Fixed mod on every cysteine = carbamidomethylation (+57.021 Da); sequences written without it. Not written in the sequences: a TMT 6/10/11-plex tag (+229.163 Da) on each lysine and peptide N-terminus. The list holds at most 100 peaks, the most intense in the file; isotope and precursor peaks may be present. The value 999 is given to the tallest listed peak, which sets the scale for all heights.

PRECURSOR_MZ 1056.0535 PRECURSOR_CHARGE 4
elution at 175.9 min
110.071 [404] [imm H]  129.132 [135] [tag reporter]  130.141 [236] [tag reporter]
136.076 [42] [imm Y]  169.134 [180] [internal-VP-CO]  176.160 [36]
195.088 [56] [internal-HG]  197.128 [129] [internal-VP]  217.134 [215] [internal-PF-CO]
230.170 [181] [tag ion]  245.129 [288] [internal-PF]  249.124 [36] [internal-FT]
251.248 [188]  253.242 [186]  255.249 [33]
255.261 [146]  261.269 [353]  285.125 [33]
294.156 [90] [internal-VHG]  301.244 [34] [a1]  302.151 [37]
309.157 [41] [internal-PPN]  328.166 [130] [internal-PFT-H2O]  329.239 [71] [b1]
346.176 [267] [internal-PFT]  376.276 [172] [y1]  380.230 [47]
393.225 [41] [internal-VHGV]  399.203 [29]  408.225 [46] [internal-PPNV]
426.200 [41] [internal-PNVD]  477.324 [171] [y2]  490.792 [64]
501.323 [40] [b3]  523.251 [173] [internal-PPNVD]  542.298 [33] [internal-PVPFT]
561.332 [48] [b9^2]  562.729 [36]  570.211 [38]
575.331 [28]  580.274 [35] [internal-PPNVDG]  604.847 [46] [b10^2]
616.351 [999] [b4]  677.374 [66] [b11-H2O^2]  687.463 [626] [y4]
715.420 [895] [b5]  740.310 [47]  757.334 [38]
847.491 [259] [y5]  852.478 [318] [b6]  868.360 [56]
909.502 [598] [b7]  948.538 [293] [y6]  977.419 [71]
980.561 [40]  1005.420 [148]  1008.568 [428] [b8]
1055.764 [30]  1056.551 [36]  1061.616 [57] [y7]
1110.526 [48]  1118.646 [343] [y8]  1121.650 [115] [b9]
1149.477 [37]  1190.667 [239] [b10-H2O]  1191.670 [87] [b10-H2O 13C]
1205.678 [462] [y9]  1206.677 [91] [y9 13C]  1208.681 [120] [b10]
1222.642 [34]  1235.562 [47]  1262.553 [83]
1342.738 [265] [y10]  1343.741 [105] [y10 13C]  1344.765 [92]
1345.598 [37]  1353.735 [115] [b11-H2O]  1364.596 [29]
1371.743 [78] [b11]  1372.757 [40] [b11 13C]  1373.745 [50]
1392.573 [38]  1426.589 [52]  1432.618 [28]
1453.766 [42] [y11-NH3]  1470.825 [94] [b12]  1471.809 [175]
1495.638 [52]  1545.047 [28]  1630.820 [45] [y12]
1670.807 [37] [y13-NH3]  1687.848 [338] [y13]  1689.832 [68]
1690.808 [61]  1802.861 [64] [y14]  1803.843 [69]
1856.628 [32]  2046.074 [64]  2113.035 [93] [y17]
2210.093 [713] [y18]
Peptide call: VTADVHGVISYVPVPFTPPNVDGCQHSGLTCPLTK
Match probability: 0.99
Not ruled out: none
Modifications: only the fixed ones
Molecular formula: C183[13C]8H300N46[15N]2O55S2
Share of listed intensity explained: 80%
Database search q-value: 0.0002
Protein: Niemann-Pick C2 protein (MGAL_10B001793, A0A8B6F0S7)
Protein's organism: Mytilus galloprovincialis
Measured neutral mass: 4220.185 Da

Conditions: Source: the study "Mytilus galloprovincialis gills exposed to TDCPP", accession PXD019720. The biological source of the sample is Mytilus galloprovincialis. Cleaved with trypsin. Acquisition was done on LTQ Orbitrap Elite.